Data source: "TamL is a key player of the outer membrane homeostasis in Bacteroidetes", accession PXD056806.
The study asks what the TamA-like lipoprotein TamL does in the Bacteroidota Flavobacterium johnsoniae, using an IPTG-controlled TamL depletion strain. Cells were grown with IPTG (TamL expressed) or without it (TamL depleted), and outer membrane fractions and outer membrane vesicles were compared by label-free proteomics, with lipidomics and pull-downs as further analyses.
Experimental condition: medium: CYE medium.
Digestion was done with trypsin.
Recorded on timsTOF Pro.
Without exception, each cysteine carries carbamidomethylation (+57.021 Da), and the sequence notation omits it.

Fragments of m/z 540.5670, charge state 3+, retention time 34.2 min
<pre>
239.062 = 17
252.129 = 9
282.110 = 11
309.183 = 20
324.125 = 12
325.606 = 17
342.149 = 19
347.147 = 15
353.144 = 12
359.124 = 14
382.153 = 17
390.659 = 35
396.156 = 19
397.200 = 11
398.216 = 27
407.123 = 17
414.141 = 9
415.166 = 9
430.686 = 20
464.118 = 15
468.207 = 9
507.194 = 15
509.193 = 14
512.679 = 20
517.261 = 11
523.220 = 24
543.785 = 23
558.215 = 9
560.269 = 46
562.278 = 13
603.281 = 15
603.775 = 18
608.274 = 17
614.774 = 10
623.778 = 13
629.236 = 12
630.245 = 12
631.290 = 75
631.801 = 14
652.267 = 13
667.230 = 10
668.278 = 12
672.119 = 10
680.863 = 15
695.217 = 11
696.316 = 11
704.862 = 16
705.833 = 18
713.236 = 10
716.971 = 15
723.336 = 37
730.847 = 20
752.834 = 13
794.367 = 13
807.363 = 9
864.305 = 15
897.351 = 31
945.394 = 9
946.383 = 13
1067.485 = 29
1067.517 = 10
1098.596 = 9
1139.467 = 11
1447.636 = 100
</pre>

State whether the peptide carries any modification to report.
Negative.

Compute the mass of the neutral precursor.
Subtract 1.00728 from the m/z and multiply the result by 3: 1618.679 Da.

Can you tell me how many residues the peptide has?
Length: 14 residues.

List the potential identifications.
  DGGEGHCLAYYSYK | 99%

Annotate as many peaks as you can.
560.269: y4
723.336: y5
794.367: y6
1067.485: y8
631.290: y10++
1447.636: y12
752.834: y13++
359.124: b4
713.236: b7
897.351: b9
695.217: b7-H2O
468.207: internal GHCL

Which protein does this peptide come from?
DNA helicase RecQ (SAMN05444388_103268, A0A1M5KZ55), residues 329 to 342; number of other genes with the same peptide: 1.

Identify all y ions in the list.
y4, y5, y6, y8, y10, y12 and y13.